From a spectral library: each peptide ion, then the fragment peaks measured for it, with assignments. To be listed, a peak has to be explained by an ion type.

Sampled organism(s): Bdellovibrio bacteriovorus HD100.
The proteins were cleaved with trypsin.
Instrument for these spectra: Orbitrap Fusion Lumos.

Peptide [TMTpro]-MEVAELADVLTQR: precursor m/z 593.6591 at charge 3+
175.119 14 y1
201.087 18 int(AE)
300.155 11 int(EVA)
387.198 13 y3-NH3
404.225 28 y3
436.253 9 b1
500.281 7 y4-NH3
517.309 41 y4
537.304 7 a2
565.296 67 b2
616.376 49 y5
664.365 96 b3
731.404 66 y6
735.401 66 b4
784.430 7 y7-H2O
802.440 64 y7
836.446 17 a5
864.444 100 b5
915.520 28 y8
1044.570 9 y9
1163.593 8 b8
Est. probability: 99%